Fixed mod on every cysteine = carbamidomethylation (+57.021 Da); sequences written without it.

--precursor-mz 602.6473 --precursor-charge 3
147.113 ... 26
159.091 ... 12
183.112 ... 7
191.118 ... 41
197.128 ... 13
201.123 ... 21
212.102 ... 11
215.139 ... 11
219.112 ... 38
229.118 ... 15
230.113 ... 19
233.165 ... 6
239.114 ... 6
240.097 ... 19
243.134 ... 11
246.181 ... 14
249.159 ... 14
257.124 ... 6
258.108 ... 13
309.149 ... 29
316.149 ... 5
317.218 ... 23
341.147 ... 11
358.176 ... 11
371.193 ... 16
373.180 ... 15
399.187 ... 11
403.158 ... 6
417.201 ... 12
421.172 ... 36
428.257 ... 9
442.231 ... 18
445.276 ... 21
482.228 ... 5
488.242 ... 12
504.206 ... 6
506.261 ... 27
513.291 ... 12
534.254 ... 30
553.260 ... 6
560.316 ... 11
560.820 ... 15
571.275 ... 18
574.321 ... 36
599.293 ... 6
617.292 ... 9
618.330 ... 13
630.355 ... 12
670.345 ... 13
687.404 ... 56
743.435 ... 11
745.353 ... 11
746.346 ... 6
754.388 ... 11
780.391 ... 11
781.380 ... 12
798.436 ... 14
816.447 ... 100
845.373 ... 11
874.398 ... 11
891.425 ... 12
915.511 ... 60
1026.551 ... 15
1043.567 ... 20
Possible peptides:
* FASDITQQVELEQAVK, very high
Theoretical neutral mass: 1804.9207 Da
Precursor mass error: -0.3 ppm
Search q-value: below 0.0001
From protein: Methyl-accepting chemotaxis protein (mcpA, Q6MJE7)
Location: 396-411
Species: Bdellovibrio bacteriovorus
Neutral mass: 1804.920 Da
Matched peaks: 147.113: y1, 246.181: y2, 317.218: y3, 445.276: y4, 574.321: y5, 687.404: y6, 816.447: y7, 915.511: y8, 1043.567: y9, 219.112: b2, 421.172: b4, 534.254: b5, 891.425: b8, 798.436: y7-H2O, 1026.551: y9-NH3, 513.291: y9-H2O^2, 403.158: b4-H2O, 617.292: b6-H2O, 745.353: b7-H2O, 874.398: b8-NH3, 191.118: a2, 506.261: a5, 197.128: internal-IT-H2O, 201.123: internal-DI-CO, 212.102: internal-TQ-H2O, 215.139: internal-IT, 229.118: internal-DI, 230.113: internal-TQ, 240.097: internal-EQ-H2O, 243.134: internal-EL, 257.124: internal-QQ, 258.108: internal-EQ, 316.149: internal-SDI, 371.193: internal-LEQ, 417.201: internal-SDIT, 442.231: internal-LEQA

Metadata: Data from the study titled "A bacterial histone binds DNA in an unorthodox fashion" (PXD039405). Experimental condition: organism: Bdellovibrio bacteriovorus; material: cells; extract: whole cell extract; method: Q Exactive, HCD, 120 min gradient. The protein sample was treated with trypsin for digestion. Fragmentation = HCD.